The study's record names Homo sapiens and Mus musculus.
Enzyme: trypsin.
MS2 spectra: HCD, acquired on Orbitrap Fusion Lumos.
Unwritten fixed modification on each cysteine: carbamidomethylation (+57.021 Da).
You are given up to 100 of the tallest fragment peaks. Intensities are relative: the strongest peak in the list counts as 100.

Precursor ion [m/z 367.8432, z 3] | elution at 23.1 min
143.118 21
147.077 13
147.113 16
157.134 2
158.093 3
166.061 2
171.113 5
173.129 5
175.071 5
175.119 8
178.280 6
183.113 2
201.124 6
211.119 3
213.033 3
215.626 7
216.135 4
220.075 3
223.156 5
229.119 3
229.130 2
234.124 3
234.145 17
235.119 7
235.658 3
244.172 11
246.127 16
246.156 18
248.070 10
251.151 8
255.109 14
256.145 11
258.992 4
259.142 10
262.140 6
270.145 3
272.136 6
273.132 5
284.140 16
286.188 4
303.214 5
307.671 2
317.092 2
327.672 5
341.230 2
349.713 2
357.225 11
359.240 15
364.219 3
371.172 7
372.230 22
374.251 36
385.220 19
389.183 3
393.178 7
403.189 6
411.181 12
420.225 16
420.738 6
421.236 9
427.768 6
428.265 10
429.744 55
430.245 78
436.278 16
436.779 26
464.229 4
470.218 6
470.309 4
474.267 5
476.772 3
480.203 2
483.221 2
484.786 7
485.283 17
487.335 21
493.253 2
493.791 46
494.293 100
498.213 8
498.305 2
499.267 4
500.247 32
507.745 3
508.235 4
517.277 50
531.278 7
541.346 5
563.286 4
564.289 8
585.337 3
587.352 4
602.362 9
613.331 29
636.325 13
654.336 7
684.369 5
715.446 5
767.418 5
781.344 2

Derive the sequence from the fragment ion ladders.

Precursor m/z = 367.8432, charge = 3+, neutral mass = 1100.508 Da.

y ladder from the C-terminus, baseline water + proton = 19.018:
y1 147.113: +128.095 = K
y2 234.145: +87.032 = S
y3 420.225: +186.080 = W
y4 517.277: +97.052 = P
y5 654.336: +137.059 = H
y6 767.418: +113.082 = L/I
Subtracting the last y ion from MH+: 334.10 = a stretch that the mass alone does not identify

Sequence with mass gaps: (334.10 Da)LHPWSK. L stands for leucine or isoleucine, which have the same mass.

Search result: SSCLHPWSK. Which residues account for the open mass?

334.10 = SSC(+57.02) (calculated 334.095)
The peptide's calculated mass is 1100.507 Da.

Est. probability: 99%
Peaks accounted for:
ion	m/z
a2	147.077
y1	147.113
b2	175.071
y2-H2O	216.135
y2	234.145
y4^2+	259.142
b3-H2O	317.092
y5^2+	327.672
y3	420.225
y7^2+	464.229
y4-H2O	499.267
y4-NH3	500.247
y8^2+	507.745
y4	517.277
y5-H2O	636.325
y5	654.336
y6	767.418
Probable co-eluting peptide: LDRLDLARK/3 at m/z 367.22, with b2 229.119, y2 303.214, y3 374.251, b3 385.220, y4 487.335, b4 498.305, y5 602.362, b5 613.331, y6 715.446